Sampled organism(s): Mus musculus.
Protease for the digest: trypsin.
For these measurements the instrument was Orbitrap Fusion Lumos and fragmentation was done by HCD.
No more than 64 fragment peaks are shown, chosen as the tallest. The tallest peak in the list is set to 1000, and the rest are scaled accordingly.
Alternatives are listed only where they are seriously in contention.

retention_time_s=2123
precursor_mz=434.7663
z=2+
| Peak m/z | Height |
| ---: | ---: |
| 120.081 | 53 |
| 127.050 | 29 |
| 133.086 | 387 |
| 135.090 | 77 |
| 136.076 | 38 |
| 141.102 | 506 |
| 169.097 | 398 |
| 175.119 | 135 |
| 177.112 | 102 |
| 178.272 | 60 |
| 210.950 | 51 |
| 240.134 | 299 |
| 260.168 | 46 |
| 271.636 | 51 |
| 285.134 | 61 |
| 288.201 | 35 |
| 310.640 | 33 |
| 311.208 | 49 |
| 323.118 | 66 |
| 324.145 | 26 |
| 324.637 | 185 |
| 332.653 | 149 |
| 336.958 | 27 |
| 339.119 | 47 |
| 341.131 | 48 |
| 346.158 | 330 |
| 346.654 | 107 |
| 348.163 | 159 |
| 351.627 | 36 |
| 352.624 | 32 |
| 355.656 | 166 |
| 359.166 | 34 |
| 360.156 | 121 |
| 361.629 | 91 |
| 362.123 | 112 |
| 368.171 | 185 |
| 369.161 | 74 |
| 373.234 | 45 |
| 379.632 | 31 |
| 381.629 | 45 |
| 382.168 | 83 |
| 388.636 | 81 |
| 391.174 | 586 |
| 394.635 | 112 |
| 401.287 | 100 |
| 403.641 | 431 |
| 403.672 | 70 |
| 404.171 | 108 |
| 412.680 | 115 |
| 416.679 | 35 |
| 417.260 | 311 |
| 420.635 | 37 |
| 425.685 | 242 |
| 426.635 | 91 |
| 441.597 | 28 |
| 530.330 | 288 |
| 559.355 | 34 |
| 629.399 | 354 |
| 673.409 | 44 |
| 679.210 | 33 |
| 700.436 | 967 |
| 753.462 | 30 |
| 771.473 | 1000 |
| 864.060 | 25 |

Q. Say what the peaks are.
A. 141.102 = a2, 169.097 = b2, 175.119 = y1, 240.134 = b3, 288.201 = y2, 401.287 = y3, 530.330 = y4, 629.399 = y5, 700.436 = y6, 753.462 = y7-H2O, 771.473 = y7

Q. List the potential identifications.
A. PAAVELLR
Confidence: 0.99

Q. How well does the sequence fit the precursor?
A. The error is +0.3 ppm, given a calculated m/z of 434.7662.